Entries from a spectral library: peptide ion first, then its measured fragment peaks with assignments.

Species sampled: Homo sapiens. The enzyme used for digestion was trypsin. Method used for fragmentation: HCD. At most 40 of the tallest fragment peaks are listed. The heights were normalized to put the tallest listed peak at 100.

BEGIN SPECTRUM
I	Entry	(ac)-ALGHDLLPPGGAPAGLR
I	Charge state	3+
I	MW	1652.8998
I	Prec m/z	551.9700
110.07; 26.1 "immonium H"
120.08; 22.6
129.10; 30.4
130.09; 13.4
136.08; 52.7
147.11; 14.4
155.08; 13.9 "int PG"
171.15; 100.0
175.12; 22.4 "y1"
199.14; 23.3 "a2"
199.18; 15.9 "int LL-CO"
204.13; 29.5
212.10; 17.6 "int PGG"
227.18; 11.1 "int LL"
244.17; 9.7
253.09; 9.0 "int HD"
255.15; 11.2
265.12; 16.0
283.14; 19.3 "int PGGA"
293.11; 10.2
309.16; 9.8 "int PPGG"
310.12; 11.4 "int GHD"
320.14; 11.9
352.20; 9.2
416.26; 12.2 "y4"
421.22; 14.9 "b4"
423.20; 13.6 "int LGHD"
446.76; 10.5 "y10(2+)"
454.97; 11.2
513.32; 60.1 "y5"
536.25; 71.2 "b5"
548.27; 12.6
621.34; 15.7 "a6"
641.37; 20.9 "y7"
649.33; 82.3 "b6"
698.40; 62.0 "y8"
762.42; 49.5 "b7"
778.43; 11.3 "y9-NH3"
795.45; 88.3 "y9"
877.49; 12.9
END SPECTRUM
How sure: 0.90

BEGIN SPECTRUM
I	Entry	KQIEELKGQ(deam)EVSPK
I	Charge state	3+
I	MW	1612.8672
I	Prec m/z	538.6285
129.10; 100.0 "y1-H2O"
131.12; 6.4
147.11; 17.0 "y1"
187.14; 11.7
197.13; 12.0
215.14; 14.3
225.12; 12.2
226.15; 20.5 "y2-H2O"
239.15; 5.9 "b2-H2O"
240.13; 13.2 "b2-NH3"
242.15; 16.3
244.16; 44.2 "y2"
259.09; 11.6
281.05; 14.5
283.05; 12.1
299.06; 42.0
301.06; 37.3
331.20; 22.6 "y3"
372.18; 12.2 "int IEE"
417.03; 23.1
417.22; 6.5
430.26; 6.8 "y4"
464.96; 26.9
472.25; 14.5
487.97; 7.9
493.78; 12.7 "y9(2+)"
532.95; 6.4 "parent-NH3(3+)"
533.62; 6.9
559.31; 12.2 "y5"
647.27; 15.8
679.37; 11.2 "y12(2+)"
704.40; 12.2
734.38; 6.1 "b13(2+)"
734.88; 21.7 "y13-NH3(2+)"
743.40; 14.6 "y13(2+)"
744.39; 13.3
745.37; 56.3 "y7"
748.32; 18.1
833.43; 20.3
873.46; 12.6 "y8"
END SPECTRUM
How sure: 0.99

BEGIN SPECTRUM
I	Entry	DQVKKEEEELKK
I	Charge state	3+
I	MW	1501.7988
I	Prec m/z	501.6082
102.06; 14.9 "immonium E"
110.07; 6.5
116.07; 9.8
129.10; 100.0 "y1-H2O"
130.09; 27.5 "y1-NH3"
133.06; 33.3
147.11; 26.3 "y1"
226.08; 4.9 "b2-H2O"
227.07; 11.6 "b2-NH3"
244.09; 34.6 "b2"
251.15; 4.2
257.20; 5.2 "y2-H2O"
286.99; 4.5
388.29; 6.5 "y3"
401.22; 4.4
451.58; 6.7
457.26; 12.9
463.26; 3.9 "y11(3+)"
469.25; 4.4
486.88; 47.8
489.93; 6.1
492.16; 4.2
492.66; 5.2
495.60; 15.6 "parent-H2O(3+)"
495.94; 21.2 "parent-NH3(3+)"
504.89; 4.1
516.78; 6.5 "y8(2+)"
530.26; 4.4
558.27; 3.8 "b9(2+)"
580.83; 16.6 "y9(2+)"
630.36; 24.6 "y10(2+)"
646.38; 6.8 "y5"
687.86; 6.7
773.35; 3.8
775.42; 4.0 "y6"
886.45; 5.0 "y7-H2O"
904.45; 4.2 "y7"
985.52; 4.2
1032.56; 4.3 "y8"
1115.54; 4.9 "b9"
END SPECTRUM
How sure: 0.99

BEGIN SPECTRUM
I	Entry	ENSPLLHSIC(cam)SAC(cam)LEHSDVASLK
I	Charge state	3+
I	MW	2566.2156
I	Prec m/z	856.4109
110.07; 100.0 "immonium H"
129.10; 56.6 "y1-H2O"
130.09; 73.5 "y1-NH3"
133.04; 80.0 "immonium C(cam)"
147.11; 92.2 "y1"
157.06; 23.2
173.13; 18.5
183.15; 20.8
225.10; 27.2 "int HS"
226.08; 36.6 "b2-H2O"
244.09; 37.1 "b2"
251.15; 22.2 "int LH"
260.20; 27.7 "y2"
285.12; 20.3
313.11; 22.1 "b3-H2O"
331.12; 25.2 "b3"
347.23; 29.1 "y3"
361.16; 14.2 "int SIC(cam)"
410.17; 13.7 "b4-H2O"
413.23; 14.1
418.27; 31.7 "y4"
447.28; 13.6
461.29; 21.7 "int PLLH"
517.33; 27.8 "y5"
523.25; 22.7 "b5-H2O"
710.34; 14.2
719.40; 19.1 "y7"
791.41; 23.8 "b7"
839.39; 19.8
861.43; 13.9
985.50; 24.5 "y9"
1110.65; 17.9
1160.58; 17.0
1209.74; 20.3
1258.60; 20.0 "y11"
1338.35; 21.8
1364.70; 16.5
1576.70; 16.6 "y14"
1672.74; 21.3
1858.93; 19.3
END SPECTRUM
How sure: 0.99